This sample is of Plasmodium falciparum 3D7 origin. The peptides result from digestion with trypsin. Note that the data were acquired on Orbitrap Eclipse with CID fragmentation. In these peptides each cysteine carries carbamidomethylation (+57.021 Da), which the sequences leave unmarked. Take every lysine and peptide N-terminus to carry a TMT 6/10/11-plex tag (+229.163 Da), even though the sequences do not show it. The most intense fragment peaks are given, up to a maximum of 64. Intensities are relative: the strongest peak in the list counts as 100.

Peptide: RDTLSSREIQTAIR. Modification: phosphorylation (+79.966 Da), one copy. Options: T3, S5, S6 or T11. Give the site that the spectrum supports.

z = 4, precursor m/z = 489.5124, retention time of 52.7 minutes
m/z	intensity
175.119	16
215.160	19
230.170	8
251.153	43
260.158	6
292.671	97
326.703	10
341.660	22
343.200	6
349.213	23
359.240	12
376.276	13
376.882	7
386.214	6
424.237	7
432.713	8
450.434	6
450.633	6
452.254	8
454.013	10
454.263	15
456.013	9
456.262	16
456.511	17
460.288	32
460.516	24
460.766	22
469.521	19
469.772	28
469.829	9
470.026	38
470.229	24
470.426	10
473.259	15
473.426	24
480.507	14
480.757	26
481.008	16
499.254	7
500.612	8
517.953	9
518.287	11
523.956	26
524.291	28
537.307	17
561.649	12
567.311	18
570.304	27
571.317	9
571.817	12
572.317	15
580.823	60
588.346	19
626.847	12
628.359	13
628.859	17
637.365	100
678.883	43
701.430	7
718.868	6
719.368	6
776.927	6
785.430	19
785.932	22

Agreement with b(3)++ at 341.660, y(10)++ at 580.823 and y(11)++ at 637.365 is found for T3 but not for S5. Putting the modification on T3 matches b(3)++ at 341.660, y(10)++ at 580.823 and y(11)++ at 637.365; putting it on S6 does not. Localization to T3 is in line with y(4)+ at 460.288, y(10)++ at 580.823 and y(11)++ at 637.365; localization to T11 is not. The peptide is RDT(+79.97)LSSREIQTAIR; the site is T3.

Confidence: good, 90%
Interpreted peaks: 175.119: y(1)+, 230.170: whole tag, 251.153: b(2)++, 292.671: b(3)-H3PO4++, 341.660: b(3)++, 343.200: internal IQT, 349.213: b(4)-H3PO4++, 359.240: y(3)+, 432.713: b(5)-H2O++, 460.288: y(4)+, 499.254: b(10)+++, 537.307: y(9)++, 571.317: y(5)-NH3+, 571.817: y(10)-H2O++, 572.317: y(10)-H2O++ isotope, 580.823: y(10)++, 588.346: y(5)+, 628.359: y(11)-H2O++, 628.859: y(11)-H2O++ isotope, 637.365: y(11)++, 678.883: y(12)-H3PO4++, 701.430: y(6)+, 718.868: y(12)-H2O++, 719.368: y(12)-H2O++ isotope, 785.430: b(12)-H3PO4++, 785.932: b(12)-H3PO4++ isotope